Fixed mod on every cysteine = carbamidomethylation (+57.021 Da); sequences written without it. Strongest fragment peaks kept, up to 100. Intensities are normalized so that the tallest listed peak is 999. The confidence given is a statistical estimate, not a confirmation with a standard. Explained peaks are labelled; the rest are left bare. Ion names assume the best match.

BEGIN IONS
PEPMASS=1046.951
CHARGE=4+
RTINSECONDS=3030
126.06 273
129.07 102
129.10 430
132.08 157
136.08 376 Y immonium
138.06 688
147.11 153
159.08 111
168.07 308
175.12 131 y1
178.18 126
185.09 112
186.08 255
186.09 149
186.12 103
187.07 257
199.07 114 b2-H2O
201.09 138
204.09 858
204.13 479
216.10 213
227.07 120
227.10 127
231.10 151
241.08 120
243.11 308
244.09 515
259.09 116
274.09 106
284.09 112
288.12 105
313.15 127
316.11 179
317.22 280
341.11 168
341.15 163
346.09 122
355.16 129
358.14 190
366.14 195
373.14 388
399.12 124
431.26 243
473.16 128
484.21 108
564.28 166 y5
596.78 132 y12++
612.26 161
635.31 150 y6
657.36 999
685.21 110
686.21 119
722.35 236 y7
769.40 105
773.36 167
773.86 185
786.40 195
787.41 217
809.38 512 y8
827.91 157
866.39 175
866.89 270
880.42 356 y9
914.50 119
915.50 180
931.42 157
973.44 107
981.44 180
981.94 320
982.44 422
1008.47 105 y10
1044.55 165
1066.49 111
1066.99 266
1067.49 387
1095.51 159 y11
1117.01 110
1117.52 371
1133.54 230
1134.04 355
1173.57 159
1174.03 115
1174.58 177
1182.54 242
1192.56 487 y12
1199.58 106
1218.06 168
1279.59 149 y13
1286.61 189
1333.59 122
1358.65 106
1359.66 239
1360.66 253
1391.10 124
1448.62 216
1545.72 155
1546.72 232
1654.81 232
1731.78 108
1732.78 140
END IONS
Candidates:
- ESTDESEVDKTHCLNNSVSSGTYSDYSPSQASSASSNTR: 90%
Mods: only the fixed ones
Intensity explained: 14%
Cleavages seen: 10 of 38
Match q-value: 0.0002
Source protein: Leucine-rich repeat-containing protein 7 (Lrrc7, Q80TE7)
Neutral mass: 4183.775 Da
Order not fixed by the main ion series: E1-Y26, S35-T38
Likely interfering peptide: GGQDDDDAETGLTEGEGEGEEEKEPENLGK (3+), giving y1 = 147.11; y2 = 204.13; b3 = 243.11; y3 = 317.22; b4 = 358.14; y4 = 431.26; b5 = 473.16; y6 = 657.36; y7 = 786.40; y8 = 914.50; y12 = 1358.65

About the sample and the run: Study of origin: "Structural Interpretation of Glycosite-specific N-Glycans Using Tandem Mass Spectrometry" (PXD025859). Recorded for this sample: organism: Mus musculus; material: brain; treatment: untreated; extract: MAX glycopeptide enrichment. The sample was digested using trypsin. The instrument was Orbitrap Fusion Lumos, and the fragmentation method was HCD.